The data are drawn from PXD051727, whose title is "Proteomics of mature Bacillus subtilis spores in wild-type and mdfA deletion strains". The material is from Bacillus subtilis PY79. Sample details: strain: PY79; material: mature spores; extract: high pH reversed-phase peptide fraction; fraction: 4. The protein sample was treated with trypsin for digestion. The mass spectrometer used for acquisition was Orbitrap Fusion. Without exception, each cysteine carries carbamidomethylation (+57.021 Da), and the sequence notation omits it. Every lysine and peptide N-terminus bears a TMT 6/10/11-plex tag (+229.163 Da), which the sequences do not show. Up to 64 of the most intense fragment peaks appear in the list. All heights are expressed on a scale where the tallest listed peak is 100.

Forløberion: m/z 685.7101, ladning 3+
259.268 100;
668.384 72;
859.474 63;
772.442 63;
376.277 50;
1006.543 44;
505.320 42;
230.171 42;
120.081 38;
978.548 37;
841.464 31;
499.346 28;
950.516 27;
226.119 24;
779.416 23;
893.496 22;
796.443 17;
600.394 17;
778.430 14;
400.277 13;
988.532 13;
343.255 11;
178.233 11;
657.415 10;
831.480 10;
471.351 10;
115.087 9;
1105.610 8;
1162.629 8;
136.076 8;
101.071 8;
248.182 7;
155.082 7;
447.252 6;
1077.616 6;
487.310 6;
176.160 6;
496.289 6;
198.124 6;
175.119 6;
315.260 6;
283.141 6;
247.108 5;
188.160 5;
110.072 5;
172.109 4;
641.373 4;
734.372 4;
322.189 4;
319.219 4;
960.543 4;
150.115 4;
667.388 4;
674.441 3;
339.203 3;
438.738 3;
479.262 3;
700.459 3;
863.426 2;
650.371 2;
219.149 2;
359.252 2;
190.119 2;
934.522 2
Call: LGVTGN[Deamidated]SFVGPQYEK
Posterior probability: 99%
Could also be: none close
Formula: C88[13C]8H149N19[15N]2O28
Neutral mass: 2054.108 Da
Order taken from the database: none
Explained peaks:
259.268 100 n/a;
668.384 72 y3;
859.474 63 b7;
772.442 63 b6;
376.277 50 y1;
1006.543 44 b8;
505.320 42 y2;
230.171 42 whole tag;
120.081 38 F immonium;
978.548 37 a8;
841.464 31 b7-H2O;
499.346 28 b3;
950.516 27 y6;
226.119 24 internal-PQ;
779.416 23 y4-NH3;
893.496 22 y5;
796.443 17 y4;
600.394 17 b4;
778.430 14 y4-H2O;
400.277 13 b2;
988.532 13 b8-H2O;
343.255 11 b1;
178.233 11 n/a;
657.415 10 b5;
831.480 10 a7;
471.351 10 a3;
115.087 9 n/a;
1105.610 8 b9;
1162.629 8 b10;
136.076 8 Y immonium;
101.071 8 Q immonium;
248.182 7 n/a;
155.082 7 internal-GP;
447.252 6 y5++;
1077.616 6 a9;
487.310 6 y2-H2O;
176.160 6 n/a;
496.289 6 n/a;
198.124 6 internal-PQ-CO;
175.119 6 n/a;
315.260 6 a1;
283.141 6 internal-GPQ;
247.108 5 n/a;
188.160 5 n/a;
110.072 5 n/a;
172.109 4 n/a;
641.373 4 n/a;
734.372 4 n/a;
322.189 4 n/a;
319.219 4 n/a;
960.543 4 n/a;
150.115 4 n/a;
667.388 4 n/a;
674.441 3 n/a;
339.203 3 n/a;
438.738 3 y5-NH3++;
479.262 3 n/a;
700.459 3 n/a;
863.426 2 n/a;
650.371 2 y3-H2O;
219.149 2 n/a;
359.252 2 y1-NH3;
190.119 2 n/a;
934.522 2 n/a